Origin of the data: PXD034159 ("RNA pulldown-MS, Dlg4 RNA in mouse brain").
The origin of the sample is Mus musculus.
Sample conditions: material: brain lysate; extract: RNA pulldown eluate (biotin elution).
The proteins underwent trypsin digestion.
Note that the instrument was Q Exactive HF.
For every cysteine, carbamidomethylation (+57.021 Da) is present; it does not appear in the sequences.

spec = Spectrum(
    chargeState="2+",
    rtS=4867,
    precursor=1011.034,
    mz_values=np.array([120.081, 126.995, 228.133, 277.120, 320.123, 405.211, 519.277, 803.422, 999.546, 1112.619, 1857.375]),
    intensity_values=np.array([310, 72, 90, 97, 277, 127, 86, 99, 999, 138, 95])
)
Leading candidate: FDGIFESLLPVNGLLSGDK
Estimated confidence: very likely, 90%
Modified residues: none | Molecular formula: C93H145N21O29 | Monoisotopic mass: 2020.0517 Da | Share of listed intensity explained: 84% | Bond coverage: 5 of 18 | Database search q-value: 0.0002 | Protein: Epidermal growth factor receptor substrate 15-like 1 (Eps15l1, Q60902) | Measured neutral mass: 2020.053 Da | Order not fixed by the main ion series: F1-G3, I4-L8, P10-V11, N12-L14, L15-K19
Peaks accounted for: y5 = 519.277, y8 = 803.422, y10 = 999.546, y11 = 1112.619, b3 = 320.123, internal-FE = 277.120, imm F = 120.081